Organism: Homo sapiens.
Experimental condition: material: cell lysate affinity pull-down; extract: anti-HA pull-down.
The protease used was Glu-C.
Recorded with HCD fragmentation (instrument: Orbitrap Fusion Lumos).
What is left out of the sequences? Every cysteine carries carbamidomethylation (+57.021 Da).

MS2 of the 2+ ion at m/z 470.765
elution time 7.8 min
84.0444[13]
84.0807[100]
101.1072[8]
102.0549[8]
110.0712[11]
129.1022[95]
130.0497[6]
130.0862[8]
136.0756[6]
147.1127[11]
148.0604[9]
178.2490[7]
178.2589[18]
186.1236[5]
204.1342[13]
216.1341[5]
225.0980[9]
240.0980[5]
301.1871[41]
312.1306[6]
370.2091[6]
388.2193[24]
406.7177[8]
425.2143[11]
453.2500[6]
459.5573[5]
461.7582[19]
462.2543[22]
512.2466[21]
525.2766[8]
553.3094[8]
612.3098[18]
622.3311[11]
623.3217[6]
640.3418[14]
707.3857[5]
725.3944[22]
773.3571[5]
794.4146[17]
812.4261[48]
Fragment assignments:
- 147.1127: y1
- 204.1342: y2
- 301.1871: y3
- 388.2193: y4
- 525.2766: y5
- 612.3098: y6
- 725.3944: y7
- 812.4261: y8
- 406.7177: y8²⁺
- 216.1341: b2
- 553.3094: b5
- 640.3418: b6
- 794.4146: b8
- 129.1022: y1-H2O
- 130.0862: y1-NH3
- 186.1236: y2-H2O
- 370.2091: y4-H2O
- 707.3857: y7-H2O
- 622.3311: b6-H2O
- 101.1072: a1
- 461.7582: precursor-H2O²⁺
- 462.2543: precursor-NH3²⁺
- 225.0980: int(SH)
- 312.1306: int(SHS)
- 425.2143: int(SLSH)
- 84.0807: imm. K-NH3
- 110.0712: imm. H
Sequence: KSLSHSPGK (very high, 99%)
PTMs: none | Elemental formula: C40H69N13O13 | Monoisotopic mass: 939.5138 Da | Explained intensity: 83%